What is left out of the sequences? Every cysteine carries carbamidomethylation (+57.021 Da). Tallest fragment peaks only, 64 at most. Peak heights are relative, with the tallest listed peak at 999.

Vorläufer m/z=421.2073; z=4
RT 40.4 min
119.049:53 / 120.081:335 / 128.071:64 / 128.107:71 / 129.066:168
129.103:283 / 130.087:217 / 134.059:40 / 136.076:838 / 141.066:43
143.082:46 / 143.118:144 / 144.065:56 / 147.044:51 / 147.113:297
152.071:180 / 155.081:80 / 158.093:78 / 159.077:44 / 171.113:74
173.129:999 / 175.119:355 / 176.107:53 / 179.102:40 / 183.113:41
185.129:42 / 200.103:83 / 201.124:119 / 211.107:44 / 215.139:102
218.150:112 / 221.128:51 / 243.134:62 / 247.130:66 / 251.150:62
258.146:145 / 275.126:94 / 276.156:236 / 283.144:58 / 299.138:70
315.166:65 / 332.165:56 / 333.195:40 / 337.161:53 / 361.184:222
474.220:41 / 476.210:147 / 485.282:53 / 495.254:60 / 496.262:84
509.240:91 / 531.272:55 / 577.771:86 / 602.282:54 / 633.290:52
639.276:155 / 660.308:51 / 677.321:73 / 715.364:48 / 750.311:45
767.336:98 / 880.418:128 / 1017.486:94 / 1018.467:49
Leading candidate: SLGAAQHHLQYDADR [secure, 99%]
Mods: none
Formula: C71H108N24O24
Calculated mass: 1680.7968 Da
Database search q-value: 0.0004
From protein: AFG3-like protein spg-7 (spg-7, Q9N3T5)
Marked peaks: 129.07 = internal-GA; 136.08 = imm. Y; 143.08 = internal-AA; 143.12 = internal-LG-28; 158.09 = y1-17; 171.11 = internal-LG; 173.13 = a2; 175.12 = y1; 183.11 = b2-18; 200.10 = internal-AQ; 201.12 = b2; 247.13 = internal-HH-28; 251.15 = internal-HL; 258.15 = b3; 275.13 = internal-HH; 337.16 = internal-AQH; 361.18 = y3; 474.22 = internal-AQHH; 476.21 = y4; 509.24 = y8^2+; 577.77 = y9^2+; 633.29 = y10-17^2+; 639.28 = y5; 677.32 = y11^2+; 750.31 = y6-17; 767.34 = y6; 880.42 = y7; 1017.49 = y8

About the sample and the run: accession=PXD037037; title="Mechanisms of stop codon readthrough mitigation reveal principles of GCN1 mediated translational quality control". The study covers Caenorhabditis elegans and Homo sapiens. Protein digestion was performed with trypsin. Instrument: Q Exactive HF, HCD.